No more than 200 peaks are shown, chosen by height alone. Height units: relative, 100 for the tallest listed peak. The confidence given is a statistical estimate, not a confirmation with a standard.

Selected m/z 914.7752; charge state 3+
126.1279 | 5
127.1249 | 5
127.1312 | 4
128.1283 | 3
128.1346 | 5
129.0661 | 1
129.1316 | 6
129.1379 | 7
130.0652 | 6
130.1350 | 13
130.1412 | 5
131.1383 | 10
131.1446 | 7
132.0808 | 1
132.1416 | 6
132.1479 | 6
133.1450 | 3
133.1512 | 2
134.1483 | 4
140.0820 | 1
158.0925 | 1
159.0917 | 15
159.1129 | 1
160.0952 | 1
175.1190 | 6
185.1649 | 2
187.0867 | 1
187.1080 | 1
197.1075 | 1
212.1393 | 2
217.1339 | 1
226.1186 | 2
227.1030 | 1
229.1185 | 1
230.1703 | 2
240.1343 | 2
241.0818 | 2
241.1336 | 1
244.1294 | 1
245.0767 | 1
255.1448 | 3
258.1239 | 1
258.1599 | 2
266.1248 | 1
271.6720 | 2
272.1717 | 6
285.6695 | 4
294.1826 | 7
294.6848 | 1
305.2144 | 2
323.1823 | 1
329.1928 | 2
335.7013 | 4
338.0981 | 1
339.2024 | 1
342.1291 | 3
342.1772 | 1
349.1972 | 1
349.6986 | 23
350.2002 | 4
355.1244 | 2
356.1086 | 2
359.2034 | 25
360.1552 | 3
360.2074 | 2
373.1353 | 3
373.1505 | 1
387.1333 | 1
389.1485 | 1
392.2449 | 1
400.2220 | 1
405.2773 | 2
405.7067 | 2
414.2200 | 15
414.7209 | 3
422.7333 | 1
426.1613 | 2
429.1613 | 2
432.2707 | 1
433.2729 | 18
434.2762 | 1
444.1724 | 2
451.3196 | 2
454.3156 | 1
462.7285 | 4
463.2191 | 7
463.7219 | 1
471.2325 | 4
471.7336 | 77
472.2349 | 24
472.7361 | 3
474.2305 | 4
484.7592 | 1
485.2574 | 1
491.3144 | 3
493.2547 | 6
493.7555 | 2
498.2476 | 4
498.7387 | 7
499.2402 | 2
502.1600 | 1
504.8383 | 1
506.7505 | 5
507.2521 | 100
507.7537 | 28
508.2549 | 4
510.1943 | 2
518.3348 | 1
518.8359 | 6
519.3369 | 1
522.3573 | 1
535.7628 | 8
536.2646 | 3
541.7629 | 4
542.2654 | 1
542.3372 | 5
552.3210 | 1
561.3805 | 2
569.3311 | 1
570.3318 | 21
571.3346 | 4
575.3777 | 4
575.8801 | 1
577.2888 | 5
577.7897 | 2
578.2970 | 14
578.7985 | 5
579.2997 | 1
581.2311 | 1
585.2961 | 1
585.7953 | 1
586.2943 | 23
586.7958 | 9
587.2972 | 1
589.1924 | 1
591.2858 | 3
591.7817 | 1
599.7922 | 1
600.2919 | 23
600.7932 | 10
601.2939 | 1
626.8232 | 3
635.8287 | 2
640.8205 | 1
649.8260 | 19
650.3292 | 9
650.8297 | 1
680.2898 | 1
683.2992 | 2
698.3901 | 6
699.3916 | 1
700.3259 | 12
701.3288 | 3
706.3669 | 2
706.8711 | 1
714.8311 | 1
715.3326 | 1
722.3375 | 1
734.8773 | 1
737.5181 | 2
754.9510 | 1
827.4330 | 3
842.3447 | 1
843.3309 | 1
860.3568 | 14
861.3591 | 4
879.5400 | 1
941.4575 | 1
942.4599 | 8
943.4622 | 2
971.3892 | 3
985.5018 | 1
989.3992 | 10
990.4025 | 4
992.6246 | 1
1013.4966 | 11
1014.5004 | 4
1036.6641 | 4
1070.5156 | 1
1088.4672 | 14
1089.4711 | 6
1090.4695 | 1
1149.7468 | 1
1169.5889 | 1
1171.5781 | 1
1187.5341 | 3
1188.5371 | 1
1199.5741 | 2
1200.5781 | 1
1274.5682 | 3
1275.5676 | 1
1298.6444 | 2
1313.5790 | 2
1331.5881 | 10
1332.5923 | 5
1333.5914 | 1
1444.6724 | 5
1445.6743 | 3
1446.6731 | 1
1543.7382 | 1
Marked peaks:
507.2521,b6^2
471.7336,b5^2
507.7537,b6^2 isotope
359.2034,y3
472.2349,b5^2 isotope
600.2919,b7^2
349.6986,b3^2
570.3318,b2
649.8260,b8^2
433.2729,b1
414.2200,b4^2
159.0917,W immonium
1088.4672,y9
860.3568,y7
130.1350,reporter
700.3259,y6
1013.4966,b6
1331.5881,y12
600.7932,b7^2 isotope
131.1383,reporter
989.3992,y8
650.3292,b8^2 isotope
942.4599,b5
131.1446,reporter
498.7387,b6-NH3^2
463.2191,b5-NH3^2
129.1379,reporter
175.1190,y1
129.1316,reporter
132.1416,reporter
132.1479,reporter
272.1717,y2
698.3901,b3
1089.4711,y9 isotope
127.1249,reporter
128.1346,reporter
1444.6724,y13
1332.5923,y12 isotope
126.1279,reporter
542.3372,a2
130.1412,reporter
285.6695,b2^2
134.1483,reporter
474.2305,y4
462.7285,b5-H2O^2
498.2476,b6-H2O^2
508.2549,b6^2 2nd isotope
990.4025,y8 isotope
127.1312,reporter
1014.5004,b6 isotope
350.2002,b3^2 isotope
861.3591,y7 isotope
571.3346,b2 isotope
1445.6743,y13 isotope
414.7209,b4^2 isotope
701.3288,y6 isotope
128.1283,reporter
255.1448,y2-NH3
133.1450,reporter
971.3892,y8-H2O
373.1353,QED internal
1187.5341,y10
472.7361,b5^2 2nd isotope
827.4330,b4
1274.5682,y11
591.2858,b7-H2O^2
342.1291,PED internal
133.1512,reporter
1199.5741,b7
355.1244,QED-H2O internal
360.2074,y3 isotope
305.2144,intact tag
943.4622,b5 isotope
226.1186,GSV-H2O internal
405.2773,a1
510.1943,HQED internal
683.2992,y6-NH3
444.1724,QEDA internal
405.7067,b4-NH3^2
706.3669,b9^2
499.2402,b6-NH3^2 isotope
429.1613,PEDS internal
1298.6444,b8
1313.5790,y12-H2O
1275.5676,y11 isotope
734.8773,b10^2
1090.4695,y9 2nd isotope
640.8205,b8-H2O^2
266.1248,HQ internal
227.1030,PE internal
1543.7382,y14
706.8711,b9^2 isotope
342.1772,y3-NH3
1333.5914,y12 2nd isotope
843.3309,y7-NH3
601.2939,b7^2 2nd isotope
1171.5781,a7
434.2762,b1 isotope
699.3916,b3 isotope
1200.5781,b7 isotope
502.1600,C(cam)PED internal
244.1294,GSV internal
1188.5371,y10 isotope
389.1485,VEC(cam) internal
463.7219,b5-NH3^2 isotope
160.0952,W immonium isotope
158.0925,y1-NH3
229.1185,VE internal
650.8297,b8^2 2nd isotope
387.1333,EC(cam)P internal
842.3447,y7-H2O
258.1239,AW internal
159.1129,SV-CO internal
373.1505,DAW internal
985.5018,a6
245.0767,ED internal
552.3210,b2-H2O
187.1080,SV internal
1446.6731,y13 2nd isotope
Leading candidate: (tmtpro)-QHQEDAWVIGSVVEC(cam)PEDSPR - near certain
Modified residues: a TMTpro tag on the N-terminus and carbamidomethylation on C15
Calculated monoisotopic mass: 2741.3040 Da
Precursor error: -0.1 ppm
Bond coverage: 19 of 20
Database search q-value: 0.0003
From protein: Trifunctional purine biosynthetic protein adenosine-3 (Gart, A6JLG8)
Protein positions: 755-775
Species: Rattus norvegicus
Precursor neutral mass: 2741.304 Da
Order taken from the database: P16-E17

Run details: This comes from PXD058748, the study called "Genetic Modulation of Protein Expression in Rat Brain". Taxon: Rattus norvegicus. Conditions of this sample: material: whole brain. The digesting enzyme was trypsin. The fragmentation method was HCD, and the measurements were made on Orbitrap Fusion.